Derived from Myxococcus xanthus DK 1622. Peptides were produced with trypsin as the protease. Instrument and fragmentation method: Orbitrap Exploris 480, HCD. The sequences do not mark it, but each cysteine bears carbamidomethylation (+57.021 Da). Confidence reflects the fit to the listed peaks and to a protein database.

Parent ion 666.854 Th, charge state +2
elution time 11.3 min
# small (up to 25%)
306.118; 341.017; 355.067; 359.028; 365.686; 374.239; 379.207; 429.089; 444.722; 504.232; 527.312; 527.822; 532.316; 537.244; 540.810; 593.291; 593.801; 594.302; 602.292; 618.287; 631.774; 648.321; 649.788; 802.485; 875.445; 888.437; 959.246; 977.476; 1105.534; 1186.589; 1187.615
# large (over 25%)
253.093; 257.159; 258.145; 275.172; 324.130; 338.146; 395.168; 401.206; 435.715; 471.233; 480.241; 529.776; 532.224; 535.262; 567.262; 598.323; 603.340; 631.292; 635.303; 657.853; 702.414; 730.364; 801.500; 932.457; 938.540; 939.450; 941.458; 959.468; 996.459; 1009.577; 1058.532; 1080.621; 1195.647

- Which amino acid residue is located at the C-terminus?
  Residue: lysine (K).

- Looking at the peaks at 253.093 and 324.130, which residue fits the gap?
  They sit 71.037 apart, and that matches alanine (A) (residue mass 71.037).

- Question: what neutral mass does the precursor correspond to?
  From (m/z − 1.00728) × 2 we get 1331.693 Da.

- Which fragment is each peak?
  275.172 -> y2; 374.239 -> y3; 532.316 -> y5; 603.340 -> y6; 702.414 -> y7; 938.540 -> y9; 1009.577 -> y10; 1080.621 -> y11; 540.810 -> y11++; 1195.647 -> y12; 598.323 -> y12++; 253.093 -> b2; 324.130 -> b3; 395.168 -> b4; 532.224 -> b5; 631.292 -> b6; 730.364 -> b7; 365.686 -> b7++; 401.206 -> b8++; 888.437 -> b9; 444.722 -> b9++; 959.468 -> b10; 480.241 -> b10++; 1058.532 -> b11; 529.776 -> b11++; 1186.589 -> b12; 593.801 -> b12++; 257.159 -> y2-H2O; 258.145 -> y2-NH3; 306.118 -> b3-H2O; 435.715 -> b9-H2O++; 941.458 -> b10-H2O; 471.233 -> b10-H2O++; 504.232 -> a5; 657.853 -> prec-H2O++; 379.207 -> internal AAHV; 594.302 -> b12++ isotope

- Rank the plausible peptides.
  HDAAHVVASAVQK
Match probability: 0.99

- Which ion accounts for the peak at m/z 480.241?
  The ion b10++ accounts for m/z 480.241: the first 10 residues (HDAAHVVASA), charge 2+.

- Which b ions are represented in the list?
  b2, b3, b4, b5, b6, b7, b8, b9, b10, b11 and b12.

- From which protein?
  Threonine--tRNA ligase (thrS, Q1D6E3), residues 77 to 89.

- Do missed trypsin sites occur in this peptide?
  It has none.